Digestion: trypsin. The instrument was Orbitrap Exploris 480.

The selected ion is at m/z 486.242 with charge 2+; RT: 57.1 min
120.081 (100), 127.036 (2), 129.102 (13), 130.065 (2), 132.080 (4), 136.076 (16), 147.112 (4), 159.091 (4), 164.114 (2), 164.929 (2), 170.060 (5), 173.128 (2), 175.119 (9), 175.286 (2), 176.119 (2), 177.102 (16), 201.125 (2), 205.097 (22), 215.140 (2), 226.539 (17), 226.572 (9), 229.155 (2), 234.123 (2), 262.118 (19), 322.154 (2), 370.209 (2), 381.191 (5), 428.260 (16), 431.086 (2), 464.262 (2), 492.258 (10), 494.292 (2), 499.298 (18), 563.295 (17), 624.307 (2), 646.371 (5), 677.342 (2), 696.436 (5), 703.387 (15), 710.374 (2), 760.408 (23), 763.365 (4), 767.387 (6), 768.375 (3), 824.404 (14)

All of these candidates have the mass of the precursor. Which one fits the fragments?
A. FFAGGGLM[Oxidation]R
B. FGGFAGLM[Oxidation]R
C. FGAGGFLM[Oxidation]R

FGGFAGLM[Oxidation]R, candidate B. Count of matched b and y ions: 5 for A, 8 for B and 5 for C.

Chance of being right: 99%
Peak assignments:
immonium F 120.081
y8-CH4SO 760.408
b2 205.097
b3 262.118
y5-CH4SO 499.298
y5 563.295
a2 177.102
y4-CH4SO 428.260
y7-CH4SO 703.387
y8 824.404
y4 492.258
y1 175.119
y7 767.387
y6-CH4SO 646.371
a3 234.123
y2 322.154